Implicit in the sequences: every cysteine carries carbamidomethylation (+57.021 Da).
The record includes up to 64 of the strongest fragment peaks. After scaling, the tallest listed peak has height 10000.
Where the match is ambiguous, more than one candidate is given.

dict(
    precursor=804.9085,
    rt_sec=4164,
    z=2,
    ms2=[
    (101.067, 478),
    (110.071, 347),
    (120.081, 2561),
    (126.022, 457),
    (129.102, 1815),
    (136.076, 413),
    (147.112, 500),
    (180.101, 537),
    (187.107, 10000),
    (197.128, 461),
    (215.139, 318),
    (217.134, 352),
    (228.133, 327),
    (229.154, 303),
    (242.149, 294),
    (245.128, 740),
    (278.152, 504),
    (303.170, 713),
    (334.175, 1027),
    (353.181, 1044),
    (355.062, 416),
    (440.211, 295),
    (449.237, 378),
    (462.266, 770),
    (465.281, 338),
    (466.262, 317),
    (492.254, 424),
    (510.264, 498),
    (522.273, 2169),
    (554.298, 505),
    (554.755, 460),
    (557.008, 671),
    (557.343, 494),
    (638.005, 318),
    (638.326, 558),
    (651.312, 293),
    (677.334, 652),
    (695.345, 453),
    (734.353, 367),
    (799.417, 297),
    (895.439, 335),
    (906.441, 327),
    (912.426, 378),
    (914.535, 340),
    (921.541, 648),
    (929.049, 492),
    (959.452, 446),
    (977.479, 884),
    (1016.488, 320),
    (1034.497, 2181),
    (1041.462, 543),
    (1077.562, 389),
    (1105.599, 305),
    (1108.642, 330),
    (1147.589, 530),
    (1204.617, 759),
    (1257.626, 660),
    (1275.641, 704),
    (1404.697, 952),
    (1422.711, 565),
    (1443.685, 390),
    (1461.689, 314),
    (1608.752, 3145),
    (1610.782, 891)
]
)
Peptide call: GAGPGGLGGAGPGAGLGAFPA
Assignment confidence: strong, 90%
Next best: none close
Mods: none; Molecular formula: C71H109N21O22; Calculated mass: 1607.8056 Da; Error: -2.0 ppm; Share of listed intensity explained: 49%; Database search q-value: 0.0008; Neutral mass: 1607.802 Da; Order not shown by the fragments: G1-L7, G8-A10, G11-G13, G17-A18, P20-A21
Peak labels:
Imm-F 120.081
y2+ 187.107
int. FP-CO 217.134
int. GGL 228.133
int. AGL 242.149
int. FP 245.128
y3+ 334.175
b7-H2O+ 492.254
b7+ 510.264
b10-H2O+ 677.334
b10+ 695.345
b11-H2O+ 734.353
b13+ 906.441
b14+ 977.479
b15-H2O+ 1016.488
b15+ 1034.497
b16+ 1147.589
b18-H2O+ 1257.626
b18+ 1275.641
b19-H2O+ 1404.697
b19+ 1422.711

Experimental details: The sample under study is from Mus musculus. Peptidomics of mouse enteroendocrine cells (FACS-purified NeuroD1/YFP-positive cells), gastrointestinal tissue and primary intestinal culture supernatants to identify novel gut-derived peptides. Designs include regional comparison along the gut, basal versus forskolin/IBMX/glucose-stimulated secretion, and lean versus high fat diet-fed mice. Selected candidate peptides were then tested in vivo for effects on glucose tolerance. No enzymatic digestion preceded the measurement of these peptides. Measurements were performed with Q Exactive as the instrument.